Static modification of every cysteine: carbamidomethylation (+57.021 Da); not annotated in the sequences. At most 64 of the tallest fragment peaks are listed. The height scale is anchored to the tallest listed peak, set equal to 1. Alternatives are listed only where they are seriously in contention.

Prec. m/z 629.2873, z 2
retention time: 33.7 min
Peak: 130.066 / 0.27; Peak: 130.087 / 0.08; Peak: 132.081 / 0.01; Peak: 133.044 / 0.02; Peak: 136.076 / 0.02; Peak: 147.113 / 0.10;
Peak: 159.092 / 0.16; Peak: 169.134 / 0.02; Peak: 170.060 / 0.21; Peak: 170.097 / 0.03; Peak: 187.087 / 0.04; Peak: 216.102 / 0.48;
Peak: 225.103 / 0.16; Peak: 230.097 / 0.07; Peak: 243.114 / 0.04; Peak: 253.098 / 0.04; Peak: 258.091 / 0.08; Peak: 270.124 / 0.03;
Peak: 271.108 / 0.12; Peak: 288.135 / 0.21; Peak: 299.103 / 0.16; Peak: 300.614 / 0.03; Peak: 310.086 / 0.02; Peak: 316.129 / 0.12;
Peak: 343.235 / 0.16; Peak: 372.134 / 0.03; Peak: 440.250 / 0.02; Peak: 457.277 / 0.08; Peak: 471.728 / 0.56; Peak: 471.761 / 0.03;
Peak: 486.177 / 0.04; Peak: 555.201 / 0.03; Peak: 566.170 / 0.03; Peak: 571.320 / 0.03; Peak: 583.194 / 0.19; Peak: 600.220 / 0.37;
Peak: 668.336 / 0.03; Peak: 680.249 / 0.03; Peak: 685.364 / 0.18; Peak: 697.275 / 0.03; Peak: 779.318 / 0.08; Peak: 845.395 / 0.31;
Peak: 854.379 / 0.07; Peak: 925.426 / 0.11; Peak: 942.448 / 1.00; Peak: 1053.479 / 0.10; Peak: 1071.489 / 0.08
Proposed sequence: WEPCNNNPVK
Estimated probability: 0.99
Modified residues: only the fixed ones; Chemical formula: C54H80N16O17S; Share of listed intensity explained: 65%; Organism: Mus musculus; Order taken from the database: P8-V9
Peaks accounted for: y8+ at 942.448 | y8++ at 471.728 | internal-PCNNN at 600.220 | y7+ at 845.395 | a2+ at 288.135 | y6+ at 685.364 | imm(W) at 159.092 | y3+ at 343.235 | b2+ at 316.129 | y8-NH3+ at 925.426 | y9-H2O+ at 1053.479 | y1+ at 147.113 | internal-PC at 258.091 | y9+ at 1071.489 | y1-NH3+ at 130.087 | y4+ at 457.277 | internal-PC-CO at 230.097 | internal-PCNN at 486.177 | internal-PCNNNP at 697.275 | y6-NH3+ at 668.336 | b4-H2O+ at 555.201 | y5+ at 571.320 | internal-PCN at 372.134 | y4-NH3+ at 440.250 | imm(C(cam)) at 133.044

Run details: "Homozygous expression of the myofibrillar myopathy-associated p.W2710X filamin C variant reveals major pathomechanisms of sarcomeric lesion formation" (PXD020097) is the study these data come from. The sample material stems from Mus musculus. Recorded for this sample: material: soleus muscle fiber sarcoplasm, laser-microdissected; extract: tryptic digest. Proteolysis: trypsin. Instrument | Q Exactive.